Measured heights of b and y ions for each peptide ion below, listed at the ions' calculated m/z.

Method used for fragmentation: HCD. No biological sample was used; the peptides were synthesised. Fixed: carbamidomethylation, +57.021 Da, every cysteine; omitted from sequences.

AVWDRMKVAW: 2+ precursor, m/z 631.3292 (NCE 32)
1091.5455;49 "y8"
1057.5612;31 "b9"
986.5240;38 "b8"
905.4662;13 "y7"
887.4556;82 "b7"
790.4393;7 "y6"
759.3607;6 "b6"
628.3202;6 "b5"
595.8106;5 "y9++"
546.2764;25 "y8++"
529.2842;33 "b9++"
503.2976;3 "y4"
493.7657;32 "b8++"
444.2314;16 "b7++"
395.7233;3 "y6++"
375.2027;2 "y3"
357.1921;2 "b3"
276.1343;41 "y2"
205.0972;100 "y1"
171.1128;24 "b2"

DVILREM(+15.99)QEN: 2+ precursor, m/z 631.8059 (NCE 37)
1130.5510;7 "b9"
1048.5092;11 "y8"
1001.5084;9 "b8"
935.4251;21 "y7"
873.4499;16 "b7"
822.3411;14 "y6"
726.4145;14 "b6"
597.3719;19 "b5"
537.1973;1 "y4"
501.2579;1 "b8++"
441.2708;3 "b4"
390.1619;3 "y3"
328.1867;29 "b3"
262.1034;5 "y2"
215.1026;100 "b2"
133.0608;85 "y1"

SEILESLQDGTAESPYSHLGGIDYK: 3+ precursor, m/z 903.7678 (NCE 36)
1465.6958;6 "y13"
1336.6532;12 "y12"
1249.6212;23 "y11"
989.5051;9 "y9"
902.4730;9 "y8"
765.4141;17 "y7"
652.3301;21 "y6"
443.2500;8 "b4"
330.1660;52 "b3"
310.1761;30 "y2"
217.0819;100 "b2"
147.1128;15 "y1"

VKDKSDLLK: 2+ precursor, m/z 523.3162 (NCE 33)
946.5568;9 "y8"
818.4618;84 "y7"
786.4356;13 "b7"
703.4349;24 "y6"
673.3515;10 "b6"
575.3399;13 "y5"
473.7820;52 "y8++"
393.7214;7 "b7++"
373.2809;11 "y3"
260.1969;16 "y2"
228.1707;12 "b2"
147.1128;100 "y1"

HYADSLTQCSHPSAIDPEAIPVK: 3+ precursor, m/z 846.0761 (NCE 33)
1300.5375;6 "b11"
1236.6835;17 "y12"
1163.4786;6 "b10"
1118.5493;7 "y21++"
1097.4971;6 "b20++"
1040.9551;15 "b19++"
1005.4365;10 "b18++"
916.4159;7 "b8"
892.3889;35 "b16++"
834.8754;6 "b15++"
788.3574;6 "b7"
778.3334;5 "b14++"
753.4505;25 "y7"
742.8148;4 "b13++"
687.3097;8 "b6"
650.7724;5 "b11++"
574.2256;3 "b5"
527.3552;4 "y5"
487.1936;11 "b4"
456.3181;6 "y4"
372.1666;6 "b3"
343.2340;100 "y3"
301.1295;55 "b2"
246.1812;8 "y2"
147.1128;28 "y1"

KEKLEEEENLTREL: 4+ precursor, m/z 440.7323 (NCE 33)
1015.4942;2 "b8"
886.4517;3 "b7"
757.4091;4 "b6"
631.3774;9 "y5"
628.3665;4 "b5"
565.2722;14 "b9++"
518.2933;100 "y4"
508.2508;11 "b8++"
499.3239;2 "b4"
443.7295;10 "b7++"
417.2456;42 "y3"
386.2398;3 "b3"
379.2082;3 "b6++"
339.1696;1 "b8+++"
316.1923;2 "y5++"
314.6869;2 "b5++"
261.1445;1 "y2"
259.6503;2 "y4++"
132.1019;11 "y1"